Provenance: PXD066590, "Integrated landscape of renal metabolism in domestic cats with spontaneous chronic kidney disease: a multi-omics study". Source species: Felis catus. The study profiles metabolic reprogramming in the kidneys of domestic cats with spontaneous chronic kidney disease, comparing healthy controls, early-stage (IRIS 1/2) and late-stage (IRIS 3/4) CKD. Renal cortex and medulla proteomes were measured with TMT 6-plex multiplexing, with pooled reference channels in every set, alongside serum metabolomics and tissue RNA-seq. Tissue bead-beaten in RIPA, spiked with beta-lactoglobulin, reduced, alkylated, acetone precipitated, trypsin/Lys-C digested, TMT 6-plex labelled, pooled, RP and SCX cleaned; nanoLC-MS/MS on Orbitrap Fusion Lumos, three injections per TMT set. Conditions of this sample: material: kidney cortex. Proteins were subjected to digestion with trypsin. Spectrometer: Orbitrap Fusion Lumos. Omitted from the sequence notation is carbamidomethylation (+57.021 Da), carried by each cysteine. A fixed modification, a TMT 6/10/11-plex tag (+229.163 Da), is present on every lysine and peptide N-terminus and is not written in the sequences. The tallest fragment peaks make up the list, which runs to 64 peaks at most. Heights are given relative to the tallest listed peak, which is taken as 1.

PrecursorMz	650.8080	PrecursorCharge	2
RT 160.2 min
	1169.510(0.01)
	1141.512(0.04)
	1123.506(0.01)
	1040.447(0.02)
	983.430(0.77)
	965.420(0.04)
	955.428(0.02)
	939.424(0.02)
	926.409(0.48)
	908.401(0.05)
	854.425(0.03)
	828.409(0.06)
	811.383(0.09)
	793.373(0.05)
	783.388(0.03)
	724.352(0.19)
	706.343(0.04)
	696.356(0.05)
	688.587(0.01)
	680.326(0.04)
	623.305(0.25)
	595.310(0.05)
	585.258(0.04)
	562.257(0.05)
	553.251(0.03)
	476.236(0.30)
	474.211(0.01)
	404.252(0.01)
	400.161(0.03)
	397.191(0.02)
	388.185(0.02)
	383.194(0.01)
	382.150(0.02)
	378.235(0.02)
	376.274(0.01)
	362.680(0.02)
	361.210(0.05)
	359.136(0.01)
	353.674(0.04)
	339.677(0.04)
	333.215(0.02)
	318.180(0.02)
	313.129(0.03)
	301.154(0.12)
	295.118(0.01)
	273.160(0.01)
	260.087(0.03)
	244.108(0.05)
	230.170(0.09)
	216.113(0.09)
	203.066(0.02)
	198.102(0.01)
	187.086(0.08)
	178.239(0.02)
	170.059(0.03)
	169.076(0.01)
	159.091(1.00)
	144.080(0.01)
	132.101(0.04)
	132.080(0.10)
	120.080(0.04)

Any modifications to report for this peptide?
Yes. The peptide carries the following: deamidation on N6.

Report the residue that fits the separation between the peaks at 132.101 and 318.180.
Observed 186.079, residue mass 186.079, matched to tryptophan (W).

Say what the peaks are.
132.101 [y1 +L], 318.180 [y2 +W], 361.210 [b1 +M], 476.236 [b2 +D], 623.305 [b3 +F], 724.352 [b4 +T], 811.383 [b5 +S], 926.409 [b6 +N[Deamidated]], 983.430 [b7 +G], 1169.510 [b8 +W], 706.343 [b4-18], 793.373 [b5-18], 908.401 [b6-18], 965.420 [b7-18], 333.215 [a1], 595.310 [a3], 696.356 [a4], 783.388 [a5], 1141.512 [a8], 203.066 [internal-SN[Deamidated]], 216.113 [internal-GW-28], 244.108 [internal-GW], 260.087 [internal-SN[Deamidated]G], 359.136 [internal-N[Deamidated]GW], 120.080 [immonium F], 159.091 [immonium W], 230.170 [tag ion]

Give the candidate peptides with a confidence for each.
MDFTSN[Deamidated]GWL, 99%